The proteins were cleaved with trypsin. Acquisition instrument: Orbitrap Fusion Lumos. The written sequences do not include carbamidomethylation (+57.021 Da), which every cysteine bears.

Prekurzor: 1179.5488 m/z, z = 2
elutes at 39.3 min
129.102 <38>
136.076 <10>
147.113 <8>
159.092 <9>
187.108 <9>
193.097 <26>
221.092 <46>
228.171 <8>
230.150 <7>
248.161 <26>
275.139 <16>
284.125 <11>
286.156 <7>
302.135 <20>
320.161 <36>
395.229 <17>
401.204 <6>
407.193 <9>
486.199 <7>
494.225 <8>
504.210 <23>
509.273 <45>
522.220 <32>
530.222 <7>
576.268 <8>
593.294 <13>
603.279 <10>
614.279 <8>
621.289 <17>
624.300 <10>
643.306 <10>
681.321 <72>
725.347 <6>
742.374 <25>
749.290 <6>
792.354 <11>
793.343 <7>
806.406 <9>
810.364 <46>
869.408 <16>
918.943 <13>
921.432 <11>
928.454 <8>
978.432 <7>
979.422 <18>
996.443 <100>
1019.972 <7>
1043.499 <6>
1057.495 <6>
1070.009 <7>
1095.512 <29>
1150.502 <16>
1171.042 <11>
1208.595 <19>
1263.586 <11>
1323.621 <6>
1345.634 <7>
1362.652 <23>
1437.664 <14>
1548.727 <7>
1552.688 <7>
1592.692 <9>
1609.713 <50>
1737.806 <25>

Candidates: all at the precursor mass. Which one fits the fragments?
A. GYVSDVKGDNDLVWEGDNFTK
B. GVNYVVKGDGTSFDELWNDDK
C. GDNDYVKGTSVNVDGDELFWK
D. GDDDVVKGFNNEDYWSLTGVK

Option A, GYVSDVKGDNDLVWEGDNFTK. The b and y ion matches total 29 for A, 1 for B, 2 for C and 1 for D.

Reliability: 99%
Assignments:
ion	m/z
y1	147.113
y2	248.161
y3	395.229
y4	509.273
y5	624.300
y6	681.321
y7	810.364
y8	996.443
y9	1095.512
y10	1208.595
y11	1323.621
y12	1437.664
y13	1552.688
y14	1609.713
y15	1737.806
y15^2+	869.408
y16^2+	918.943
y18^2+	1019.972
b2	221.092
b3	320.161
b4	407.193
b5	522.220
b6	621.289
b8	806.406
b9	921.432
b11	1150.502
b12	1263.586
b13	1362.652
b14	1548.727
y1-H2O	129.102
y2-H2O	230.150
y7-H2O	792.354
y7-NH3	793.343
y8-H2O	978.432
y8-NH3	979.422
y14-NH3	1592.692
b5-H2O	504.210
b6-H2O	603.279
b13-NH3	1345.634
a2	193.097
a5	494.225
a6	593.294
parent-NH3^2+	1171.042
int VS	187.108
int VK	228.171
int VSD-H2O	284.125
int VW	286.156
int VSD	302.135
int VSDV	401.204
immonium Y	136.076
immonium W	159.092